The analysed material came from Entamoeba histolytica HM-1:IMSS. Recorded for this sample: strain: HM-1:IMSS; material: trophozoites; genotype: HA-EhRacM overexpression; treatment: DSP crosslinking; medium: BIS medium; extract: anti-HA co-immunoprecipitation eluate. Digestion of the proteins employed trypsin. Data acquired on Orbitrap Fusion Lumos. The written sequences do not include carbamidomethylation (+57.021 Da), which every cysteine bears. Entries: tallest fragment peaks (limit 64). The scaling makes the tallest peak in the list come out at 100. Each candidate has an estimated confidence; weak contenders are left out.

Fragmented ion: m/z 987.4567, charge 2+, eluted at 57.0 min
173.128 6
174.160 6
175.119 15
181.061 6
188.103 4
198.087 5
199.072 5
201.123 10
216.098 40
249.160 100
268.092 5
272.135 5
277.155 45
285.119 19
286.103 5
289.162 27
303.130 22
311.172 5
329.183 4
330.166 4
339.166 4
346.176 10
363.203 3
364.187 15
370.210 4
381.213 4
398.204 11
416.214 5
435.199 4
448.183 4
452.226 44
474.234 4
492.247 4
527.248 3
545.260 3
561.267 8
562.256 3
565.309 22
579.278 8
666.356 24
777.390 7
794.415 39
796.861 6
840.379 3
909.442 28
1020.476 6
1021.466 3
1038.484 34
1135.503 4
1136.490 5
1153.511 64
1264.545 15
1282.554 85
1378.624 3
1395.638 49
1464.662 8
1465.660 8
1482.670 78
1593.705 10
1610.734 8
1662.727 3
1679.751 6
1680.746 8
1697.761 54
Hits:
  YISQSLEDEDQTLYNR (almost certain)
Mods: none; Elemental formula: C84H128N22O33; Monoisotopic mass: 1972.9014 Da; Bonds covered: 14 of 15; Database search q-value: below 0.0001; From protein: Ras GTPase activating protein, putative (EHI_035800, C4LY07); Location: 532-547; Order not fixed by the main ion series: Y1-I2
Interpreted peaks:
| m/z | ion |
|---|---|
| 249.16 | a2 |
| 1282.55 | y10 |
| 1482.67 | y12 |
| 1153.51 | y9 |
| 1697.76 | y14 |
| 1395.64 | y11 |
| 277.16 | b2 |
| 452.23 | y3 |
| 216.10 | int SQ |
| 794.42 | y6 |
| 1038.48 | y8 |
| 909.44 | y7 |
| 289.16 | y2 |
| 666.36 | y5 |
| 565.31 | y4 |
| 303.13 | int SQS |
| 285.12 | int SQS-18 |
| 1264.55 | y10-18 |
| 364.19 | b3 |
| 175.12 | y1 |
| 1593.71 | y13-17 |
| 346.18 | b3-18 |
| 201.12 | int IS |
| 1465.66 | y12-18 iso1 |
| 1610.73 | y13 |
| 1680.75 | y14-17 |
| 579.28 | b5 |
| 561.27 | b5-18 |
| 1464.66 | y12-18 |
| 777.39 | y6-17 |
| 173.13 | int IS-28 |
| 1020.48 | y8-18 |
| 1679.75 | y14-18 |
| 796.86 | y13-18^2+ |
| 272.14 | y2-17 |
| 1136.49 | y9-17 |
| 416.21 | int ISQS |
| 198.09 | int SQ-18 |
| 311.17 | int ISQ-18 |
| 492.25 | b4 |
| 329.18 | int ISQ |
| 474.23 | b4-18 |
| 1135.50 | y9-18 |
| 435.20 | y3-17 |
| 188.10 | int SQ-28 |
| 330.17 | int SLE |
| 1021.47 | y8-17 |
| 562.26 | b5-17 |
| 1378.62 | y11-17 |
| 840.38 | y14-18^2+ |